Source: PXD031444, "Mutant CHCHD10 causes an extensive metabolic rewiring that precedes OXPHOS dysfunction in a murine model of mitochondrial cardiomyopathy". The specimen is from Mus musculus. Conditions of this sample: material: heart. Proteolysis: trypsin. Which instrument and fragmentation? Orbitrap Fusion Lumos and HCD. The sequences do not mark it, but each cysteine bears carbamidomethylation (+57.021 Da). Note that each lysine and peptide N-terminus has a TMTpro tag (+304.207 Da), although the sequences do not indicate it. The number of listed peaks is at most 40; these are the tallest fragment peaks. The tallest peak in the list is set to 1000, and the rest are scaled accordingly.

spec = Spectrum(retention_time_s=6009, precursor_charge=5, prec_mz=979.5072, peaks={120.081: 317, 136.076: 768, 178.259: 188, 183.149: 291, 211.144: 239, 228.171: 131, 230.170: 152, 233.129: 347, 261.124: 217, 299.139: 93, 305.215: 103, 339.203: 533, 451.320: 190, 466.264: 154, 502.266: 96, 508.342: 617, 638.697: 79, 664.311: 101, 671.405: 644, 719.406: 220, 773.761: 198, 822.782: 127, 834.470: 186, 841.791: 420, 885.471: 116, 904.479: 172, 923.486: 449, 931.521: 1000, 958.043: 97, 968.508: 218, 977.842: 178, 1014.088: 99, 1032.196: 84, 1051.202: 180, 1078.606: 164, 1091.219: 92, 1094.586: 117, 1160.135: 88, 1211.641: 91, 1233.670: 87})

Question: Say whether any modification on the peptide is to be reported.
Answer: None.

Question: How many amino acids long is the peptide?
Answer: It contains 31 residues.

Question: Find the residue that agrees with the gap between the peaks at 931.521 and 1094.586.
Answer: Taking the difference yields 163.065, in agreement with tyrosine (Y), residue mass 163.063.

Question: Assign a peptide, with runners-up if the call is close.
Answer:
- DEDKDKVGNIEYFGMGGYYGFPLQYYPYYGK 0.99

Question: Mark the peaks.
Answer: 120.081 is F immonium; 136.076 is Y immonium; 183.149 is internal PL-28; 211.144 is internal PL; 233.129 is internal YP-28; 261.124 is internal YP; 305.215 is intact tag; 339.203 is internal PLQ; 451.320 is y1; 466.264 is y5(2+); 502.266 is internal PLQY; 508.342 is y2; 638.697 is b9(3+); 664.311 is b3; 671.405 is y3; 719.406 is b11(3+); 773.761 is b12(3+); 822.782 is b13(3+); 834.470 is y4; 841.791 is b14(3+); 885.471 is b15(3+); 904.479 is b16(3+); 923.486 is b17(3+); 931.521 is y5; 977.842 is b18(3+); 1014.088 is b10(2+); 1032.196 is b19(3+); 1051.202 is b20(3+); 1078.606 is b11(2+); 1094.586 is y6; 1160.135 is b12(2+); 1211.641 is b5; 1233.670 is b13(2+)